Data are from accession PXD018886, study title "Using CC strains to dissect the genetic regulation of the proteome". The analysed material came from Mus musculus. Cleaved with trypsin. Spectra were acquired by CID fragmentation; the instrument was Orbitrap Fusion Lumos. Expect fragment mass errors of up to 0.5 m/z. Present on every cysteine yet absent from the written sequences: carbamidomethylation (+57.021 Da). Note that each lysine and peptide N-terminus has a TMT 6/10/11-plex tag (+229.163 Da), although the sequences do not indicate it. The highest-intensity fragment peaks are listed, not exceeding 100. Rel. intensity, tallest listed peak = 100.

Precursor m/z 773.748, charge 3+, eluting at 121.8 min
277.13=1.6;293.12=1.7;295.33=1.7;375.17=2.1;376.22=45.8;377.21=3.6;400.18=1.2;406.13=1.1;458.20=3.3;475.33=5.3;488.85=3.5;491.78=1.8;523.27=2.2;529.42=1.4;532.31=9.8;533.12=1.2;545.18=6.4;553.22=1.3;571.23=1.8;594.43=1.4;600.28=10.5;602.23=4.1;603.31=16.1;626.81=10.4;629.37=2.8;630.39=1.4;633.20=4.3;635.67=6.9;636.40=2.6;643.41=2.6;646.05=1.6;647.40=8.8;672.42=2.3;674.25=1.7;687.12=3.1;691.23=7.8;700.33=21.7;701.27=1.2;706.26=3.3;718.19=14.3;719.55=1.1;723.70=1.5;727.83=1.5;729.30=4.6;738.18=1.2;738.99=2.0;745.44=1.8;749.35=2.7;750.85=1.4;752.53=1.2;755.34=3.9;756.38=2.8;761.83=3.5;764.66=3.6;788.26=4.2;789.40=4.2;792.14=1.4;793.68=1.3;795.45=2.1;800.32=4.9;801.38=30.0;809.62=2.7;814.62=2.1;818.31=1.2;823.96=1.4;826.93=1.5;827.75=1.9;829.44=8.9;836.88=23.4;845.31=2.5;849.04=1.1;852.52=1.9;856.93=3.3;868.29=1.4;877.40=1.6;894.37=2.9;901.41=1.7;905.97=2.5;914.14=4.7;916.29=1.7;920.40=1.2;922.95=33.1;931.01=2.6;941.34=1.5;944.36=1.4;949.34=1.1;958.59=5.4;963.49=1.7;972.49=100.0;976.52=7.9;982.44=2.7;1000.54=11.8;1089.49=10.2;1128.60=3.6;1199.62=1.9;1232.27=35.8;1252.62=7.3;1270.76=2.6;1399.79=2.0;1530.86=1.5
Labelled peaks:
ion	m/z
y1+	376.22
y2+	475.33
y3+	532.31
y4+	647.40
y5+	718.19
b5+	729.30
b6+	800.32
b8+	1000.54
b9+	1128.60
b10+	1199.62
b11+	1270.76
b12+	1399.79
b14++	801.38
b15++	836.88
b16++	894.37
b17++	922.95
b18++	972.49
y4-H2O+	629.37
b8-H2O+	982.44
b11-H2O+	1252.62
b11-H2O++	626.81
b4+ or b10++	600.28
b12++ or y5-H2O+	700.33
y1+ isotope	377.21
y3+ isotope	533.12
y4-H2O+ isotope	630.39
Likeliest peptide: DALAEATVQAAEMAADGVK (prob. 99%)
Modified residues: only the fixed ones
Chemical formula: C93[13C]8H169N23[15N]2O34S
Monoisotopic mass: 2318.2194 Da
Share of listed intensity explained: 60%
From protein: Intermembrane lipid transfer protein VPS13A (Vps13a, Q5H8C4)
Protein positions: 1176-1194
Observed mass: 2318.222 Da
Order taken from the database: D1-E5, T7-V8, M13-A14